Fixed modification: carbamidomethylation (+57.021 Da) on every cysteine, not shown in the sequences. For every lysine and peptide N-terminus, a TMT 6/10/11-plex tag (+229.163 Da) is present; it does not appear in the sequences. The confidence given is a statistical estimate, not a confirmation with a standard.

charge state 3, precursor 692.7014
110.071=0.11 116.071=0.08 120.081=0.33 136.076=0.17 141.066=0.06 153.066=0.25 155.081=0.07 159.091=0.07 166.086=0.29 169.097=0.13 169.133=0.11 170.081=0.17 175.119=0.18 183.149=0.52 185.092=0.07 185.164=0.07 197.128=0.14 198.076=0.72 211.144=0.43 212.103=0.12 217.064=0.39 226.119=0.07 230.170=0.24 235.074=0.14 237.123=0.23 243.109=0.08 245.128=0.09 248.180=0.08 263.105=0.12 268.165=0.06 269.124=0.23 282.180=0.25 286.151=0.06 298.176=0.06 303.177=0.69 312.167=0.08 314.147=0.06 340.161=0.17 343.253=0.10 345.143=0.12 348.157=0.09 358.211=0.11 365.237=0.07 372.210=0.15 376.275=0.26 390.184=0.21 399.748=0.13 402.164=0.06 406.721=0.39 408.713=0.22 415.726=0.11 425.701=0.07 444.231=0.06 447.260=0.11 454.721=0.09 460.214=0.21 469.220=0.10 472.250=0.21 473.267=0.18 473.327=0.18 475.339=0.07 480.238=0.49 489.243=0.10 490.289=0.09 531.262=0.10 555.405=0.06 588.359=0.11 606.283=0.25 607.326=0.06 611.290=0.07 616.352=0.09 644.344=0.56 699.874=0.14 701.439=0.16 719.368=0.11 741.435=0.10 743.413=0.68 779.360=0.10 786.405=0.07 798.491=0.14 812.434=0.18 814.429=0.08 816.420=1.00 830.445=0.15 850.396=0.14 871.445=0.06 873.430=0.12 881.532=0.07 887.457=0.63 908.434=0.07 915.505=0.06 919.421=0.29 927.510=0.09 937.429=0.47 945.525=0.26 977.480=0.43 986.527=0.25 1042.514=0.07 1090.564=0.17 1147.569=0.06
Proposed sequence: DEGIVSM[Oxidation]LVAPLSTDQR
Match confidence: 0.99
Mods: oxidation on M7 | Theoretical neutral mass: 2075.0772 Da | Mass error: +2.5 ppm | Share of listed intensity explained: 36% | Bond coverage: 12 of 16 | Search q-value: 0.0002 | Source protein: GAF domain-containing protein (DQK91_11215, A0A6P1ZK94) | Position in protein: 110-126 | Residues the ladder does not order: D1-G3, S13-D15
Assignments: [(816.42, "y7"), (303.18, "y2"), (743.41, "b5"), (887.46, "y8"), (644.34, "b4"), (977.48, "b7"), (606.28, "y5"), (986.53, "y9"), (282.18, "int APL"), (230.17, "whole tag"), (408.71, "y7^2"), (812.43, "b6-H2O"), (175.12, "y1"), (1090.56, "b8"), (830.45, "b6"), (345.14, "int TDQ"), (719.37, "y6"), (531.26, "b3"), (616.35, "a4"), (348.16, "int SM[Oxidation]L"), (298.18, "int PLS"), (286.15, "y2-NH3"), (444.23, "y8^2"), (268.17, "int VAP")]

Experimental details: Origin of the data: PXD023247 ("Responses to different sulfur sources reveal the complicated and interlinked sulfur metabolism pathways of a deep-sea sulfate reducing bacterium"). Origin (species): Oceanidesulfovibrio marinus. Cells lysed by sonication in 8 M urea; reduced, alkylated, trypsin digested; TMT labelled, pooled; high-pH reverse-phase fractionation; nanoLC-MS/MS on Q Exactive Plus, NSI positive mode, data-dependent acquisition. Conditions of this sample: run type: fraction series; strain: CS1; material: cells. Proteolysis: trypsin. Peptides were fragmented with HCD and the spectra were recorded on Q Exactive Plus.